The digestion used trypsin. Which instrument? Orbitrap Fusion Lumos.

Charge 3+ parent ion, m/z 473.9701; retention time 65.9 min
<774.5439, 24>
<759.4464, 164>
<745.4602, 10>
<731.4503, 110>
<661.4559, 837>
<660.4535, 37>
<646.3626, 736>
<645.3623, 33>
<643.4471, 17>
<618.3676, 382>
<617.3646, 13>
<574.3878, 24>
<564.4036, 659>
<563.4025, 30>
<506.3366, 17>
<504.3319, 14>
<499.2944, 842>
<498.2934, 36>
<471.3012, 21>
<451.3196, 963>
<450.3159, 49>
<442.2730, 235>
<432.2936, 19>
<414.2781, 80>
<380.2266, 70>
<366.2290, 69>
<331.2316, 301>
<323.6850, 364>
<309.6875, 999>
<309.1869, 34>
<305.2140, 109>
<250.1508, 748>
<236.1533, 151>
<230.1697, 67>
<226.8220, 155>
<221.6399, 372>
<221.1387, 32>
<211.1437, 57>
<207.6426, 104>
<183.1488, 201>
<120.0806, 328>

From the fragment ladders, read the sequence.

The precursor has m/z 473.9701 and charge 3+, which gives a neutral mass of 1418.888 Da.

y series, C-terminal end first, starting from the mass of water plus a proton (19.018):
y1 451.3196: +432.3018 = K(+304.21)
y2 564.4036: +113.0840 = L/I
y3 661.4559: +97.0523 = P
y4 774.5439: +113.0880 = L/I
Last y -> MH+ (whole peptide): 645.35 = a gap, not read here

b series, N-terminal end first, starting from the mass of a proton (1.007):
b1 442.2730: +441.2657 = H with the terminal +304.21
b2 499.2944: +57.0214 = G
b3 646.3626: +147.0682 = F
b4 759.4464: +113.0838 = L/I
From: last b ion; to: whole peptide (MH+ - H2O); difference: 642.44 = a gap, not read here

Result: [+304.2071]-HGFLPLK[+304.2071], 1418.890 Da (calculated). Caveat: nothing in these steps tells L from I.

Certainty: confident, 99%
Ions assigned:
120.0806: imm F
183.1488: int LP-CO
211.1437: int LP
221.6399: b1++
250.1508: b2++
305.2140: intact tag
323.6850: b3++
331.2316: y3++
380.2266: b4++
414.2781: a1
442.2730: b1
451.3196: y1
471.3012: a2
499.2944: b2
564.4036: y2
618.3676: a3
643.4471: y3-H2O
646.3626: b3
661.4559: y3
731.4503: a4
759.4464: b4
774.5439: y4